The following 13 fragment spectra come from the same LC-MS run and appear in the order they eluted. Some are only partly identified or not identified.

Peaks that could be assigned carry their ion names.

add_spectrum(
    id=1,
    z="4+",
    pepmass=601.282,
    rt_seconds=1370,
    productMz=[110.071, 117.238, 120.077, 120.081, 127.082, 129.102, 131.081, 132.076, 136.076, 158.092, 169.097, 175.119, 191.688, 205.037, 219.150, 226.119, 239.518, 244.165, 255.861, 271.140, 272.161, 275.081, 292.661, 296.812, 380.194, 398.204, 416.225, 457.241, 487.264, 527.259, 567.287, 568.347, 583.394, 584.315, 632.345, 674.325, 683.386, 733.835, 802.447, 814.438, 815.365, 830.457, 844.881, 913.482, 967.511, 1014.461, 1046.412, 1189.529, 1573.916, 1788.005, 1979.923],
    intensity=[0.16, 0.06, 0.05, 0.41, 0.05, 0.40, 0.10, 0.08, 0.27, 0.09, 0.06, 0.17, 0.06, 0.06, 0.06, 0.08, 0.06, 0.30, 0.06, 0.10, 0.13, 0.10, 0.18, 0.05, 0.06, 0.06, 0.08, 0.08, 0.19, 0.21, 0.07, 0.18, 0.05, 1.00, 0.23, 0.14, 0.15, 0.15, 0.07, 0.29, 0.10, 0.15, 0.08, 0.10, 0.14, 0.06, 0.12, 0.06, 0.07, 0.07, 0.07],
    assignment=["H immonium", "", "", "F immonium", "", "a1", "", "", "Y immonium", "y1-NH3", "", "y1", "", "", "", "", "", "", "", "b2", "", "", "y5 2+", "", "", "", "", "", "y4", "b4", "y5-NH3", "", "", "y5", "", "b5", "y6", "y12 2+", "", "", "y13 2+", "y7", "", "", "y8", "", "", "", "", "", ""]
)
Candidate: (cam)-VNQQFVYSC(cam)DHHFVPPSQR
Match confidence: fair, 75%

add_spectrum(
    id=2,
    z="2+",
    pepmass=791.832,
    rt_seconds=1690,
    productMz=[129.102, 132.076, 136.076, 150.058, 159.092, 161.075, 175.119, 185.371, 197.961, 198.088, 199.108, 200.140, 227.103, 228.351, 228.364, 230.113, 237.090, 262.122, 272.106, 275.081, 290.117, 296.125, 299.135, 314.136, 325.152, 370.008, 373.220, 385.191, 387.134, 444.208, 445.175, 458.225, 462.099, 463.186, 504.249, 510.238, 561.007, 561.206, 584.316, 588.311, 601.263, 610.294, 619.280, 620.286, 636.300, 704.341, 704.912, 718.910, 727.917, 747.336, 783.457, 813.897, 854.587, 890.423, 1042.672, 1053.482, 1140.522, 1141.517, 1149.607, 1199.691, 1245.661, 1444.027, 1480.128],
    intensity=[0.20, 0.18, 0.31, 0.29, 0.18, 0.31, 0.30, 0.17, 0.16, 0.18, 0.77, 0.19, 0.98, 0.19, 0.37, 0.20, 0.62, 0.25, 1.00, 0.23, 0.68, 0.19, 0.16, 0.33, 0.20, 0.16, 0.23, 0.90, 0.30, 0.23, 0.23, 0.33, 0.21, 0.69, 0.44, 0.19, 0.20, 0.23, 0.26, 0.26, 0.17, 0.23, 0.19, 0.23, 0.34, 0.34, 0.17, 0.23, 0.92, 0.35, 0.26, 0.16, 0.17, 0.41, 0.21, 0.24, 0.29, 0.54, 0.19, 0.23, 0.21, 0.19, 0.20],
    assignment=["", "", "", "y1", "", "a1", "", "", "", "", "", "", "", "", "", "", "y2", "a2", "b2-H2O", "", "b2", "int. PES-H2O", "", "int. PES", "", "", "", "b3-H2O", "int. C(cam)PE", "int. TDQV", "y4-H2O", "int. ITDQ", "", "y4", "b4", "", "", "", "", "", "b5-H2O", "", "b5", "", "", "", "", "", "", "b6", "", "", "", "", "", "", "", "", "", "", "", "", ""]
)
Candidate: (cam)-MTITDQVNC(cam)PESM
Match confidence: fair, 75%

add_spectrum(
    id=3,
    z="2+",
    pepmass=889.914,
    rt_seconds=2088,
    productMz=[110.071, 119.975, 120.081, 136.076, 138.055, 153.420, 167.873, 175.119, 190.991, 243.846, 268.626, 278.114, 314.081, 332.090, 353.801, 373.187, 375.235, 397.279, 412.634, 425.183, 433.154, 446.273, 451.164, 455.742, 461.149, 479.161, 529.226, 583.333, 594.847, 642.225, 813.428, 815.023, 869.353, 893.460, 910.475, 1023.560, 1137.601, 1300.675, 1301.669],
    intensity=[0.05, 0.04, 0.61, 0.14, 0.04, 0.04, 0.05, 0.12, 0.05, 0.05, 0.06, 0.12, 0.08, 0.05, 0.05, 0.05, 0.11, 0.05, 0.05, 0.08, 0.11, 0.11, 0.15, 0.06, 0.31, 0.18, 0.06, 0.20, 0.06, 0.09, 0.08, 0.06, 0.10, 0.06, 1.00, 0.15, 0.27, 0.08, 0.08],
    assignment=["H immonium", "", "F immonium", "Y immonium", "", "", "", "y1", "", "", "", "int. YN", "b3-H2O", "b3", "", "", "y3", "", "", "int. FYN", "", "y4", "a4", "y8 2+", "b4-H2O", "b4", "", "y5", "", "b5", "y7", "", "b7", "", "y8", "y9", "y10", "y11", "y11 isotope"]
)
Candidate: C(pyrocam)TSFYNLPTEHASLR
Match confidence: fair, 70%

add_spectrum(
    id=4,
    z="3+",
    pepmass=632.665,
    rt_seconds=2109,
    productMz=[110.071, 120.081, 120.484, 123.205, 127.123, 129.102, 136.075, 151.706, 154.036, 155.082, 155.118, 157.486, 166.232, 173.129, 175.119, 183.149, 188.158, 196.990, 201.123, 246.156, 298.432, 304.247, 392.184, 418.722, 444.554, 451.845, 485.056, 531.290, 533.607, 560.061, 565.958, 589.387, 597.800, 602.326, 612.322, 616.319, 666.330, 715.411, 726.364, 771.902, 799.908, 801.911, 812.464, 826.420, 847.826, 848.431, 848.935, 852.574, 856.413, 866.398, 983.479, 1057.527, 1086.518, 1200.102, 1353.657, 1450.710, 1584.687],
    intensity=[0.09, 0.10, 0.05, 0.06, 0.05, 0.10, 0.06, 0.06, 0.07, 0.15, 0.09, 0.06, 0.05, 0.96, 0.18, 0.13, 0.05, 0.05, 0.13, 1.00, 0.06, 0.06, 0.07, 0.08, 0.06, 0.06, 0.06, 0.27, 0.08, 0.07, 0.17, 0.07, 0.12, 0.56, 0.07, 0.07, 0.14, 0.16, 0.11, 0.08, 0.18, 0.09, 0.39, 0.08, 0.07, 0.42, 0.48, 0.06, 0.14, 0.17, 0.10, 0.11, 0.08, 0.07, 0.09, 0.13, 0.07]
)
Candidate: not identified

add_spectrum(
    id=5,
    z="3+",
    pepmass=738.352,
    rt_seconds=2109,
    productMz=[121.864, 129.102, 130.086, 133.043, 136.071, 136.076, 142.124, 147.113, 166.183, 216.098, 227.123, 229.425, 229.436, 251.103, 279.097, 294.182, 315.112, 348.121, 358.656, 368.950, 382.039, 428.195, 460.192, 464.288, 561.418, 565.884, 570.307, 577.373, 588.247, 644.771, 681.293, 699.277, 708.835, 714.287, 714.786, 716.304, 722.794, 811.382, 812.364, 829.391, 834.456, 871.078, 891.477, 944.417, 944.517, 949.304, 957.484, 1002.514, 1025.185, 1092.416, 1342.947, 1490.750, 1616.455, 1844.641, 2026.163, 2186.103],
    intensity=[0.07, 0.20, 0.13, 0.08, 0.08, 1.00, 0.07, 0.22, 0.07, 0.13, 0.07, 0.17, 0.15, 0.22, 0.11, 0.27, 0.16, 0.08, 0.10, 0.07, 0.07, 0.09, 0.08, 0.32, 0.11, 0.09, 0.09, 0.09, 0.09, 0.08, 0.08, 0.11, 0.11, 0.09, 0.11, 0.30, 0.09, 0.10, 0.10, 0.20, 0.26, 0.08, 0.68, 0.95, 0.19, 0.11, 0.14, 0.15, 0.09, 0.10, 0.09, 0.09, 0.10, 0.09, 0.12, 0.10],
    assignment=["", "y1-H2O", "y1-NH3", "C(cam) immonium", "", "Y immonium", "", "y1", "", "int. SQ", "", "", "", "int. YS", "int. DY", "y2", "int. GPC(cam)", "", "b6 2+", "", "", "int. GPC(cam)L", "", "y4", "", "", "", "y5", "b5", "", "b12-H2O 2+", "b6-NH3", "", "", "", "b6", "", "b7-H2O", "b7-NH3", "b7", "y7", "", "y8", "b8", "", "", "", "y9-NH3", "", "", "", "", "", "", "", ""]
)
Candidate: (+26)-KADSC(cam)QLDYSQGPC(cam)LGLFK
Match confidence: fair, 75%

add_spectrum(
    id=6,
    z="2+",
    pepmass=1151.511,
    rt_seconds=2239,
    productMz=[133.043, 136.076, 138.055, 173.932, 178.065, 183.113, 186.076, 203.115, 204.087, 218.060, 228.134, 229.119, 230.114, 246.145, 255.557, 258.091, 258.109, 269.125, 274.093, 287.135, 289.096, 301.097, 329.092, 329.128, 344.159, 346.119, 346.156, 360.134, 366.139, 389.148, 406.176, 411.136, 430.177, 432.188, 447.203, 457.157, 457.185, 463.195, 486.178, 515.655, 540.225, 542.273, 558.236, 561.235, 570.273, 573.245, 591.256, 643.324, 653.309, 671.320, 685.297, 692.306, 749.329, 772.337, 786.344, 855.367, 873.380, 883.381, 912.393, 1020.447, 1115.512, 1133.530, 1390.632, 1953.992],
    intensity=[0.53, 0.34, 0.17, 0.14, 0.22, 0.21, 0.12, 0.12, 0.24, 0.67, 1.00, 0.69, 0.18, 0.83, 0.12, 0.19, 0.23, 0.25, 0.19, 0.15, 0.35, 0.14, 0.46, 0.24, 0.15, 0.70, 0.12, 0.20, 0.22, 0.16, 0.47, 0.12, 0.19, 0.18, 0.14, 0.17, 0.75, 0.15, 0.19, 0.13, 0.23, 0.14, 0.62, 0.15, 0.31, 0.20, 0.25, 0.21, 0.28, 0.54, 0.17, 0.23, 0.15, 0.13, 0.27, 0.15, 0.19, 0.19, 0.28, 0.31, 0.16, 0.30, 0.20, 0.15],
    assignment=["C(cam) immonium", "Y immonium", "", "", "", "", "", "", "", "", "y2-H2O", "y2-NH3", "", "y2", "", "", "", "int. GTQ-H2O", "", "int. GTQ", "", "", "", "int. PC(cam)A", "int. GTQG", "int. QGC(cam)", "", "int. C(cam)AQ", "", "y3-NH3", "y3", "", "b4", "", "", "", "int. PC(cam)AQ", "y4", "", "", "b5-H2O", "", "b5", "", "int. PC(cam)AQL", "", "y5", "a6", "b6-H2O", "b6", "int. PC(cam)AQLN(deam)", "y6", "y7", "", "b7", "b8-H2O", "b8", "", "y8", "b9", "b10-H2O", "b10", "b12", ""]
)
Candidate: TPC(cam)AQLN(deam)SFLQEYGTQGC(cam)QV
Match confidence: firm, 99%

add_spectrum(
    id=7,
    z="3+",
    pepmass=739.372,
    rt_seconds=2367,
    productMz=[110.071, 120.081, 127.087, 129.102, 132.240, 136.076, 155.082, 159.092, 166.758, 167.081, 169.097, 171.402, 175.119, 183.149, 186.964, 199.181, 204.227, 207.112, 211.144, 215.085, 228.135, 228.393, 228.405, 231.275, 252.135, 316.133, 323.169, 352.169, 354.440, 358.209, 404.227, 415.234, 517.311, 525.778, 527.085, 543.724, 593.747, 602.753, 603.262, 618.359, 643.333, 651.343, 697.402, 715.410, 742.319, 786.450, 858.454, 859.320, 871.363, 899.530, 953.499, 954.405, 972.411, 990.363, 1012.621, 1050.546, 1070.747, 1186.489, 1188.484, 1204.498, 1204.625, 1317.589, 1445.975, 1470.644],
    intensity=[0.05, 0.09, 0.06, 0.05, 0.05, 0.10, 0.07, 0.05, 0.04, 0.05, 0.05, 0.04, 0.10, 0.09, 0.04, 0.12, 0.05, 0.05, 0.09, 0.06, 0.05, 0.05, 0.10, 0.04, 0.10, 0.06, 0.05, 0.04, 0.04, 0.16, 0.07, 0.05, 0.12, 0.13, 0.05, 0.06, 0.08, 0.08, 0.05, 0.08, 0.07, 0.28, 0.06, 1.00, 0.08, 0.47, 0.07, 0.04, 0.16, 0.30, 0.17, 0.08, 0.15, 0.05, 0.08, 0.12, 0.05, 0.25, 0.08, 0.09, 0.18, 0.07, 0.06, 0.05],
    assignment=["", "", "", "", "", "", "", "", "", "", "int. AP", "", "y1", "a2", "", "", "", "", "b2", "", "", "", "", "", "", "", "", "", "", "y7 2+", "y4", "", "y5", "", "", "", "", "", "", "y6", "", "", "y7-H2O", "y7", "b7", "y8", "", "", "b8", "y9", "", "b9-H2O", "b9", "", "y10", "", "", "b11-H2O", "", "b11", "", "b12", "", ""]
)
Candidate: LPQGC(cam)GEQ(deam)TMTLLAPTLAASR
Match confidence: good, 90%
Lower-ranked matches: LPQ(deam)GC(cam)GEQTMTLLAPTLAASR, speculative, 10%
Positional isomers that this scan does not fully resolve.

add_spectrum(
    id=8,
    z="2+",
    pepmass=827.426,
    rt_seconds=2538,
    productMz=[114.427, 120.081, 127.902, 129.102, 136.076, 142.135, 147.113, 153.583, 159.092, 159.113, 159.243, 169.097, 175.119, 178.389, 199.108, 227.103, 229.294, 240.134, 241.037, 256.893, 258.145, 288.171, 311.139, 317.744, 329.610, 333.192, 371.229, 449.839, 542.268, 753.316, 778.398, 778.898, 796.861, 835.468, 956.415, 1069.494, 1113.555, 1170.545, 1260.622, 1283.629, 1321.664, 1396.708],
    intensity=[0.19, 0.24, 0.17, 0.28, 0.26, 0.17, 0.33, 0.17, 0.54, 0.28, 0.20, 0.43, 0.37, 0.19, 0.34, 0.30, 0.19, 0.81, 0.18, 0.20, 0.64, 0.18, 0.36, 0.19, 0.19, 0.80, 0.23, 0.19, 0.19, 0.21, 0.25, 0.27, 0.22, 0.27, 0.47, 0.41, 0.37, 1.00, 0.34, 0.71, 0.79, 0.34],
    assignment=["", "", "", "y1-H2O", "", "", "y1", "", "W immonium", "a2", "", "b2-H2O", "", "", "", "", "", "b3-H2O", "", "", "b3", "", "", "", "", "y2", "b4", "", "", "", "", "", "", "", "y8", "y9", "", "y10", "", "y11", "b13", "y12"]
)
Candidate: VSALLTLAEQTGDWK plus a sodium ion in place of a proton (+21.982 Da), site not determined
Match confidence: good, 90%

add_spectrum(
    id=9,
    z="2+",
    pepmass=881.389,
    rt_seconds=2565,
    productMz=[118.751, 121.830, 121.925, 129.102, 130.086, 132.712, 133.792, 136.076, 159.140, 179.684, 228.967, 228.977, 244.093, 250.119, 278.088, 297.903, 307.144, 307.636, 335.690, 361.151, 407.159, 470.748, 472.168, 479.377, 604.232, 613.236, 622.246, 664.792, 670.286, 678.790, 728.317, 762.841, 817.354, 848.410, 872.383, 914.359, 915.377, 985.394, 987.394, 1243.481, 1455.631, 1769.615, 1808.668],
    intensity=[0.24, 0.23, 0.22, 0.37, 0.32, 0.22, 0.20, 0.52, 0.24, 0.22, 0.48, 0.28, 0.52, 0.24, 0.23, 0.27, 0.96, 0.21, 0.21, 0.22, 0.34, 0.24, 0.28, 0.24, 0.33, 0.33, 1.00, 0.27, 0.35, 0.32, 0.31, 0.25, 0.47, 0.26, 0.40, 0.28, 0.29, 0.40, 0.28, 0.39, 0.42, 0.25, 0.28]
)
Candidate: no reliable match

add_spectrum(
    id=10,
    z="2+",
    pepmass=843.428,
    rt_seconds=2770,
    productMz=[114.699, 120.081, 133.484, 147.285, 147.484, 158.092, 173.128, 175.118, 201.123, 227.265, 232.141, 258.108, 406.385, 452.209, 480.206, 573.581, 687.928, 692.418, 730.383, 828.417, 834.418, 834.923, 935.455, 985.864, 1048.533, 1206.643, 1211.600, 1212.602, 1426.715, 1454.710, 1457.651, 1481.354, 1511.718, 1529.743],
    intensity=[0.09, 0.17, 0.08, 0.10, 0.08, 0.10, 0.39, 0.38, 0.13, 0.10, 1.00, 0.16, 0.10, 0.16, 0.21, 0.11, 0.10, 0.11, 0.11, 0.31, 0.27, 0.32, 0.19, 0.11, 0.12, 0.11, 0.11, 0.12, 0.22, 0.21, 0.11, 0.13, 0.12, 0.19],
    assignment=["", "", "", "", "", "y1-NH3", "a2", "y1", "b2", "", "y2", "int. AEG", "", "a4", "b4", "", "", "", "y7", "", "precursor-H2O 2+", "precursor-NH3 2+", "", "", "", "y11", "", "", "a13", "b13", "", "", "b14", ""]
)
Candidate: SLQEYLSILANAEGR and a sodium ion in place of a proton (+21.982 Da), position not fixed by the fragments
Match confidence: speculative, 30%

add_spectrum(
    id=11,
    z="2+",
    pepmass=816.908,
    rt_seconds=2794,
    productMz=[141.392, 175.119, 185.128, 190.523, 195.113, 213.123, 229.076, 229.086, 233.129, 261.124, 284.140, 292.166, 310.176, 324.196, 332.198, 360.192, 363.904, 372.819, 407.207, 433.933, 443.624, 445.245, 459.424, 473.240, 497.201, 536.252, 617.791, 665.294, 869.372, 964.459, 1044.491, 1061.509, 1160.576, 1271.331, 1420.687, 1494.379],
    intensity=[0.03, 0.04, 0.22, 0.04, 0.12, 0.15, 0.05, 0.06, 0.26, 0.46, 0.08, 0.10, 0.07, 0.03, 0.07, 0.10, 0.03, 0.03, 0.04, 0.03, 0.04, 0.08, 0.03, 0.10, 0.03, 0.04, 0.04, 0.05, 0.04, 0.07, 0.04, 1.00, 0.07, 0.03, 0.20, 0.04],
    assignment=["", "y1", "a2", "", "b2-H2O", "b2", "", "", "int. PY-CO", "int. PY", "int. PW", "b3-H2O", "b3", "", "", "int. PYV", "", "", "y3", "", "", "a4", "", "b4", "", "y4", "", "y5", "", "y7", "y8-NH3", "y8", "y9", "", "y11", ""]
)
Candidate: (+26)-VSPYVPWIEETMR
Match confidence: good, 85%

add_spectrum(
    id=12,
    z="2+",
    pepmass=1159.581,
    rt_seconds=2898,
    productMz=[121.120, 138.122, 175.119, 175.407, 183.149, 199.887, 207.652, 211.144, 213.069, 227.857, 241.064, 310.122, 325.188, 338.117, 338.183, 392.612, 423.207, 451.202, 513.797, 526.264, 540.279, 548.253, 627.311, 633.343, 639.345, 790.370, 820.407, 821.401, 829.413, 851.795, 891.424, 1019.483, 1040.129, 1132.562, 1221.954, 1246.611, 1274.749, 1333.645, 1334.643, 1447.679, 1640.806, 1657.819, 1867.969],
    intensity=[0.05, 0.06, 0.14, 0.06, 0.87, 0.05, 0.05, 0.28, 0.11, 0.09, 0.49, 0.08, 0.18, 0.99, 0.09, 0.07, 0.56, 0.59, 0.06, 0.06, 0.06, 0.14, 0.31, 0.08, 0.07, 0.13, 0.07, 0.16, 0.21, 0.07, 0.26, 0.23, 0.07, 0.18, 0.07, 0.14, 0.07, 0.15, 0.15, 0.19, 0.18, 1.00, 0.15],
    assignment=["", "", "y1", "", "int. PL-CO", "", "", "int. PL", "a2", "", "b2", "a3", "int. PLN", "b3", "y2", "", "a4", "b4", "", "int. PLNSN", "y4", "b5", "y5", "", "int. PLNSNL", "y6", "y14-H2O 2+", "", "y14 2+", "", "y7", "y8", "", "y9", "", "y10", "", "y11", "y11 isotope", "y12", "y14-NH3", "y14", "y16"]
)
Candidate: C(pyrocam)PPLPLPLNSNLQTYSTTYR
Match confidence: fair, 75%

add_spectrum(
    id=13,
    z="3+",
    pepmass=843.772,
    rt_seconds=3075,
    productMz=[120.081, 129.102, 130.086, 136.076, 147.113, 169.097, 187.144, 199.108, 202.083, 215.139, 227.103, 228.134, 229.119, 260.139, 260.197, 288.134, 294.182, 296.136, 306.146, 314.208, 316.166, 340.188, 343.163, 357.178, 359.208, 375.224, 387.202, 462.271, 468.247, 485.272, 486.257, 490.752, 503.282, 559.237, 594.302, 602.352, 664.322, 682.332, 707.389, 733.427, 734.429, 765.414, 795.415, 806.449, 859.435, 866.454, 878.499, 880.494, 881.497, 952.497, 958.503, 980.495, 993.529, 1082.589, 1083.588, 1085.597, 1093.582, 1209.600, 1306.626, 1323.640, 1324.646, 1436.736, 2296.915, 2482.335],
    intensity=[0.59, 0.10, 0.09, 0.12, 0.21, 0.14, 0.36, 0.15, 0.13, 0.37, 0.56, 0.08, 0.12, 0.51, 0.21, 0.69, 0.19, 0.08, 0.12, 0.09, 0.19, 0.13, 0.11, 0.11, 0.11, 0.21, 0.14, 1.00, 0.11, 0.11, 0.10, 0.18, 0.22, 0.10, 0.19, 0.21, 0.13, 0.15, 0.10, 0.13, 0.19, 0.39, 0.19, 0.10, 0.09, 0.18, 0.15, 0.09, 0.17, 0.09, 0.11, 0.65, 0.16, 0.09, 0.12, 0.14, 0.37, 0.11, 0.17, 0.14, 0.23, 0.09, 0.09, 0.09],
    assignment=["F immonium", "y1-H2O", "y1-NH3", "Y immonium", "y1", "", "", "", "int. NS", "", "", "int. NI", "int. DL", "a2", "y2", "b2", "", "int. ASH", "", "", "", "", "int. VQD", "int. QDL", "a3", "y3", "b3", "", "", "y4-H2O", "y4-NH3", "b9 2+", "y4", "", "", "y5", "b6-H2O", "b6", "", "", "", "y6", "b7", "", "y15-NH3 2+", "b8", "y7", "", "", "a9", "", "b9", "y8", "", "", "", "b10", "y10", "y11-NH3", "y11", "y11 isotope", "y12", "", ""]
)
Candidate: (+26)-NFVASHIANILNSEDLYVQDLK
Match confidence: good, 90%

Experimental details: The peptides come from proteins digested with trypsin. Data acquired on Q Exactive.